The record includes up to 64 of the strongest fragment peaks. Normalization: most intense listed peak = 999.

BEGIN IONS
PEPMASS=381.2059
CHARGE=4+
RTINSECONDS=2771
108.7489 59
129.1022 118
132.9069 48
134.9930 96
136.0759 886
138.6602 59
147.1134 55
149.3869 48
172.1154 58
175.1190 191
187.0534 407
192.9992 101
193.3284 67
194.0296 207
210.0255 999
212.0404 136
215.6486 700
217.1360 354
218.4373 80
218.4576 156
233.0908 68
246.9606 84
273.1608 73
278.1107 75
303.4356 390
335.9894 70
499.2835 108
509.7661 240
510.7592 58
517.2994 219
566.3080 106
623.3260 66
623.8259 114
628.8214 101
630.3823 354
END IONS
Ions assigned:
175.1190	y1
215.6486	y3^2+
273.1608	y4^2+
509.7661	y8^2+
566.3080	y9^2+
623.3260	y10^2+
136.0759	imm. Y
Top candidate: LYNLTKEDDVRR [confident]
Calculated monoisotopic mass: 1520.7947 Da
Bond coverage: 6 of 11
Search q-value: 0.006
Order taken from the database: L1-Y2, T5-D8, V10-R11

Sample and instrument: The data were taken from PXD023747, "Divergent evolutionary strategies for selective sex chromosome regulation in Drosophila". The sample was prepared from Drosophila virilis. Conditions of this sample: treatment: FLAG-only control pull-down; extract: anti-FLAG affinity purification, on-bead tryptic digest. Peptides were generated by digestion with trypsin. Fragment spectra were generated by HCD and measured on Q Exactive HF.